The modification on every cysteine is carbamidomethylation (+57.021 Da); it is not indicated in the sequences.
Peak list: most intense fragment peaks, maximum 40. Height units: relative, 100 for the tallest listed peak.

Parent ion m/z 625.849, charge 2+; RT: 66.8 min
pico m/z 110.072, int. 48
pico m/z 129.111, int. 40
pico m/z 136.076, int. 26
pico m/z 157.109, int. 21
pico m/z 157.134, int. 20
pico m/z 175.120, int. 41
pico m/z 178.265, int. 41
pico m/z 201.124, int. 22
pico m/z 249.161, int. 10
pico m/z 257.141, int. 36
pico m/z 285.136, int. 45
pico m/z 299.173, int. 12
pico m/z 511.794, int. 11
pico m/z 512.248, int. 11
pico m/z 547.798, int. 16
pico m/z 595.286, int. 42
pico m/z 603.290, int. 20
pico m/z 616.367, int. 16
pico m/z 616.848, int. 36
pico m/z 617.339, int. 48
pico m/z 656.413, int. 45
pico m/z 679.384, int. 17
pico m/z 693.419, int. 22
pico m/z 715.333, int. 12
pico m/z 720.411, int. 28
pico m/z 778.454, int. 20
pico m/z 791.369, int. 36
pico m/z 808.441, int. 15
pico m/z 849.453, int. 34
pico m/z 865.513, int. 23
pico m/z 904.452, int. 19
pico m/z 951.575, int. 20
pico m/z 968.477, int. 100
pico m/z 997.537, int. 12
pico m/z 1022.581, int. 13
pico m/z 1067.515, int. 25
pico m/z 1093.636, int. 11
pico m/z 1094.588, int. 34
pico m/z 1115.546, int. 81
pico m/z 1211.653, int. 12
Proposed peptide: RPPEDIPTIGR
Conf.: high, 90%
Modified residues: none | Molecular formula: C54H91N17O17 | Matched intensity: 26% | Species: Rhizobium etli | Measured neutral mass: 1249.683 Da
Assignments: 157.11 -> y1-H2O, 175.12 -> y1, 547.80 -> y10(2+), 595.29 -> b5, 616.85 -> p-H2O(2+), 617.34 -> p-NH3(2+), 656.41 -> y6, 997.54 -> y9, 1094.59 -> y10

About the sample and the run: The sample originates from Rhizobium etli CFN 42. Experimental condition: strain: CFN42; material: bacteroids from root nodules; setting: symbiosis with Phaseolus vulgaris; time: 18 days post-inoculation. Proteolysis was carried out with trypsin. Acquisition: HCD on LTQ.